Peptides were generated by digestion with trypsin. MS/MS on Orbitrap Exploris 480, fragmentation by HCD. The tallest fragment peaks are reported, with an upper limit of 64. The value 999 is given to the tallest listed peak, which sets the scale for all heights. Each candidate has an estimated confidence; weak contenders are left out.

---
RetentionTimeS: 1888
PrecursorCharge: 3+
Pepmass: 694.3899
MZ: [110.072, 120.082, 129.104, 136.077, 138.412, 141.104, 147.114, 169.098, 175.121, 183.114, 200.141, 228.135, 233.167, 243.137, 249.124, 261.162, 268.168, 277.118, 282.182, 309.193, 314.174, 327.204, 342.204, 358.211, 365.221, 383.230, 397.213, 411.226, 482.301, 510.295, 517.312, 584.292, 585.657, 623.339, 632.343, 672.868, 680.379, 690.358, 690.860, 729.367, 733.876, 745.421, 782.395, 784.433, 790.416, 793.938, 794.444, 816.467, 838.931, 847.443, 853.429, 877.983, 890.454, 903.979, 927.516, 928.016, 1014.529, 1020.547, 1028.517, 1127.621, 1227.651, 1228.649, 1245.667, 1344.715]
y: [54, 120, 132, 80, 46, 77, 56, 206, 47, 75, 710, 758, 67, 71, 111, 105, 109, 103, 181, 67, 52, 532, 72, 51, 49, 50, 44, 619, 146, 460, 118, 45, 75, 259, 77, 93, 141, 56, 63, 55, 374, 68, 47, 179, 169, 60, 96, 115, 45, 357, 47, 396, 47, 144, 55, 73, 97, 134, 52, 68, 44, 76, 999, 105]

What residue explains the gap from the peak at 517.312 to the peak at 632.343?
The spacing of 115.031 matches aspartate (D), whose residue mass is 115.027.

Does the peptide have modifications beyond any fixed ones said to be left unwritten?
No modifications to list.

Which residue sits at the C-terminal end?
K = lysine.

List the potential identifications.
NLVPALEVPQGFALDGNKAK (prob. 99%)

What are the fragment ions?
Imm-F at 120.08 | y1-H2O at 129.10 | internal PA-CO at 141.10 | y1 at 147.11 | internal PA at 169.10 | a2 at 200.14 | b2 at 228.14 | internal LE at 243.14 | internal VPA at 268.17 | internal PAL at 282.18 | b3-H2O at 309.19 | internal ALE at 314.17 | b3 at 327.20 | internal LEV at 342.20 | internal PALE at 411.23 | internal PALEV at 510.30 | y5 at 517.31 | y17+++ at 585.66 | y12++ at 623.34 | y6 at 632.34 | y13++ at 672.87 | y7 at 745.42 | y15++ at 793.94 | y15++ M+1 at 794.44 | y8 at 816.47 | y17++ at 877.98 | y18++ at 927.52 | y18++ M+1 at 928.02 | y10 at 1020.55 | y12-H2O at 1227.65 | y12-NH3 at 1228.65 | y12 at 1245.67 | y13 at 1344.72